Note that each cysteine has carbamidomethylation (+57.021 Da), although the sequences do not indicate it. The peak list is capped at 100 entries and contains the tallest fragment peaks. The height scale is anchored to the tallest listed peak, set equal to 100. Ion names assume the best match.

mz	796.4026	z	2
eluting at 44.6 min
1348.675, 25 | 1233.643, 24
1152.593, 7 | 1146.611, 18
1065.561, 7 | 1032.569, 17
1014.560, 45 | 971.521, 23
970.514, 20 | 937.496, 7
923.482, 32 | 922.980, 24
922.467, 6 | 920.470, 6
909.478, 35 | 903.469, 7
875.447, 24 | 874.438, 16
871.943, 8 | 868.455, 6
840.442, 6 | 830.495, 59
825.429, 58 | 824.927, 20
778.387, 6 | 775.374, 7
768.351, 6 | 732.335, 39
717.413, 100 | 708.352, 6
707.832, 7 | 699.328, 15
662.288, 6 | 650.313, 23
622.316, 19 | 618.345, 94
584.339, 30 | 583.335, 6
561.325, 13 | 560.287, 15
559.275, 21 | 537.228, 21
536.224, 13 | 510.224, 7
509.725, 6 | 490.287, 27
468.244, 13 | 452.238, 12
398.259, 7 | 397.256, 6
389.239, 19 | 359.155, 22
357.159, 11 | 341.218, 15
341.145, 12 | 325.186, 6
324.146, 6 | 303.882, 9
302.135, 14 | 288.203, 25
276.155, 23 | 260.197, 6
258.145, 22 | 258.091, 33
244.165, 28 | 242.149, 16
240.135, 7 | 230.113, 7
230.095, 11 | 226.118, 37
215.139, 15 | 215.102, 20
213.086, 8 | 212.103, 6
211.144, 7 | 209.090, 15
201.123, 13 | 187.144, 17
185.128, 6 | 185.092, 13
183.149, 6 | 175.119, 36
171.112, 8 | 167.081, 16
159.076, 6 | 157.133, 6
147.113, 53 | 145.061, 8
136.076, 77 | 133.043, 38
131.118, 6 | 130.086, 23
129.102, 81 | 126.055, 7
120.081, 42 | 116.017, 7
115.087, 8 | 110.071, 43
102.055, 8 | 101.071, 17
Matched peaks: y1 (147.113), y2 (276.155), y3 (389.239), y4 (490.287), y5 (561.325), y6 (618.345), y7 (717.413), y8 (830.495), y9 (1032.569), y10 (1146.611), y11 (1233.643), y12 (1348.675), b2 (145.061), b4 (359.155), y1-H2O (129.102), y1-NH3 (130.086), y2-H2O (258.145), y9-H2O (1014.560), b3-H2O (226.118), b4-H2O (341.145), internal GAT-H2O (212.103), internal GAT (230.113), internal SVD (302.135), internal IVGA (341.218), imm E (102.055)
Likeliest peptide: GSVDSNW[Oxidation]IVGATLEK - fairly confident, 90%
Modifications: oxidation on W7
Calculated mass: 1590.7890 Da
Precursor error: +1.1 ppm
Intensity explained: 39%
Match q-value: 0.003
Organism: Homo sapiens

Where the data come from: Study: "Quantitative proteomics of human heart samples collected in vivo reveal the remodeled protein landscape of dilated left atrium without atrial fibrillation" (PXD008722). Taxonomy: Homo sapiens. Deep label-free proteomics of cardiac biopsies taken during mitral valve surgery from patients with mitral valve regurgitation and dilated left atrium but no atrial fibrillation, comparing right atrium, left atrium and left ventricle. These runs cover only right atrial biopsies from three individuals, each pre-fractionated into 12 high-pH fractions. Sample details: material: right atrium biopsy; clinical group: mitral valve regurgitation; fraction: 10. Digestion enzyme: trypsin. The mass spectrometer used was Q Exactive, with HCD as the fragmentation method.